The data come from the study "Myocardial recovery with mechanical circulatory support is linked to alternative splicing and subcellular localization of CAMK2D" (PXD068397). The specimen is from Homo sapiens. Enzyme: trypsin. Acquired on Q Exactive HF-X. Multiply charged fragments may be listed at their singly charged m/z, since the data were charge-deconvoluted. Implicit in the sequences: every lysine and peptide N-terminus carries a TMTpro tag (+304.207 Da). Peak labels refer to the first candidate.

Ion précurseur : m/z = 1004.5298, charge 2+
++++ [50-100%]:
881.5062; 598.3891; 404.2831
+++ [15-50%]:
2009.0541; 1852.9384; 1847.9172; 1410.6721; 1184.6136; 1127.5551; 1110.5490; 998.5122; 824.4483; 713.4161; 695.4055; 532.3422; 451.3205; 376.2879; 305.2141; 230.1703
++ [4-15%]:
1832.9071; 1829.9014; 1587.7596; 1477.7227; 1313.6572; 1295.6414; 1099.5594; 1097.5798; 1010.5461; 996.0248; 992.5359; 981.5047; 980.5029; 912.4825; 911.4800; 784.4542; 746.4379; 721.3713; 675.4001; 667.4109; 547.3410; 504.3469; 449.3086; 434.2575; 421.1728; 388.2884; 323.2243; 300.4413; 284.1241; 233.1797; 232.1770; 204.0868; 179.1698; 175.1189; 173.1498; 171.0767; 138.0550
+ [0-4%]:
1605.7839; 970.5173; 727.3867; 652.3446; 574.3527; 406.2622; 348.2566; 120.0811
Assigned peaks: 120.08 [immonium F] | 284.12 [internal-PAD] | 305.21 [tag ion] | 376.29 [a1] | 404.28 [b1] | 421.17 [internal-QYE] | 451.32 [y1] | 504.35 [a2] | 532.34 [b2] | 598.39 [y2] | 667.41 [a3] | 695.41 [b3] | 713.42 [y3] | 784.45 [y4] | 824.45 [b4] | 881.51 [y5] | 911.48 [b5] | 970.52 [a6] | 980.50 [b6-H2O] | 981.50 [b6-H2O M+1] | 992.54 [y6-H2O] | 996.02 [precursor-NH3^2] | 998.51 [b6] | 1010.55 [y6] | 1097.58 [y7] | 1099.56 [a7] | 1127.56 [b7] | 1184.61 [y8] | 1295.64 [b9] | 1313.66 [y9] | 1410.67 [b10] | 1587.76 [y11-NH3]
Suggested sequence: VQYESSEPADFK (firm)
Modifications: only the fixed ones
Formula: C78[13C]14H140N16[15N]4O29
Calculated monoisotopic mass: 2007.0446 Da
Error: +0.2 ppm
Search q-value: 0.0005
Measured neutral mass: 2007.045 Da
Residues whose order the peaks leave open: none